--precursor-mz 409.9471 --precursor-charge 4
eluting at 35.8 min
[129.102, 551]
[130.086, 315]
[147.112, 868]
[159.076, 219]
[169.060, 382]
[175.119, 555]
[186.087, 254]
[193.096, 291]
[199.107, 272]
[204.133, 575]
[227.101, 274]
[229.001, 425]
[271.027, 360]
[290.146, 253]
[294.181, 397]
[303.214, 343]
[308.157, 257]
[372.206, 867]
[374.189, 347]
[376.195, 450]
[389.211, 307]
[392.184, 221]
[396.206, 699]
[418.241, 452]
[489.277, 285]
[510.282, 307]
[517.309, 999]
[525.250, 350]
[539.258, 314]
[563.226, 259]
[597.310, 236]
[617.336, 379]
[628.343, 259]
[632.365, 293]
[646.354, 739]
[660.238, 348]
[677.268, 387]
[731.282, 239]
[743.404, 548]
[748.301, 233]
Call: EGQEHNAQPEVDRK
Assignment confidence: 99%
Elemental formula: C66H105N23O26; Calculated mass: 1635.7601 Da; Error: -0.5 ppm; Backbone bonds with an ion: 7 of 13; Neutral mass: 1635.759 Da
Fragment assignments: {"y4+": 517.309, "y1+": 147.112, "y6++": 372.206, "y5+": 646.354, "y1-H2O+": 129.102, "y6+": 743.404, "y3+": 418.241, "b6-H2O+": 677.268, "b2-H2O+": 169.060, "y2+": 303.214, "y1-NH3+": 130.086, "int PE": 227.101, "int PE-CO": 199.107, "b5-H2O+": 563.226, "y5-H2O+": 628.343, "int GQ": 186.087, "y10++": 597.310, "b7-H2O+": 748.301, "a2+": 159.076}

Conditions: The sample: organism: Saccharomyces cerevisiae. The proteins were cleaved with trypsin. Fragmentation: HCD.